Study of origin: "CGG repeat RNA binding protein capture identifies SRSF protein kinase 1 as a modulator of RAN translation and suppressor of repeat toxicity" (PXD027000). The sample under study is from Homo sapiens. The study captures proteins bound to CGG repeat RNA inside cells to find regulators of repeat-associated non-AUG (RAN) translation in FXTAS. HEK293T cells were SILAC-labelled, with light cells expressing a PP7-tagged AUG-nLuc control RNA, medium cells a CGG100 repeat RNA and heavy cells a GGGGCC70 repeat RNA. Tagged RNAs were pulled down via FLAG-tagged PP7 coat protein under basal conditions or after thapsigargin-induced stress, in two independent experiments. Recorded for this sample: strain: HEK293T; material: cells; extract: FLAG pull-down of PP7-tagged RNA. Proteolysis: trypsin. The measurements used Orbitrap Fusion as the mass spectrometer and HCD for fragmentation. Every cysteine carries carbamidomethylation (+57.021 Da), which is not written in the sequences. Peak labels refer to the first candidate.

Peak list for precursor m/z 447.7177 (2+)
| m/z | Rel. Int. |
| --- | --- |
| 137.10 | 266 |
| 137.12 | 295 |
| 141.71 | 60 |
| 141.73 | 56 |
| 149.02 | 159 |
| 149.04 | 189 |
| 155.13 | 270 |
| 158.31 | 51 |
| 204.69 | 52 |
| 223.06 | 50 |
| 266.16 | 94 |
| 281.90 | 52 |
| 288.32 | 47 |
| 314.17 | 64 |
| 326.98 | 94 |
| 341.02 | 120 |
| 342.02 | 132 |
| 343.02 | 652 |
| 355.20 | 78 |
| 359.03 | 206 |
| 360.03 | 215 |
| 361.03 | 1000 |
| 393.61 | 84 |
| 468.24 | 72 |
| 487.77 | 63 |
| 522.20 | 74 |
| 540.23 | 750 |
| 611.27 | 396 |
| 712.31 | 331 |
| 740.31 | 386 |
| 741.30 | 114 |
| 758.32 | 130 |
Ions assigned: 155.13 y1+; 355.20 y3+; 540.23 b4+; 611.27 b5+; 740.31 b6+; 137.12 y1-H2O+; 266.16 y2-H2O+; 712.31 a6+
Top hit: R(+10)EEDAEK(+8)
P(correct): 0.95
Mods: a heavy SILAC label on R1 and a heavy SILAC label on K7 | Elemental formula: C22[13C]12H57N5[15N]6O16 | Intensity explained: 39% | Bonds covered: 3 of 6 | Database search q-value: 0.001 | Protein match: Splicing factor U2AF 35 kDa subunit (U2AF1, Q01081) | Residues: 119-125 | Residues whose order the peaks leave open: R1-D4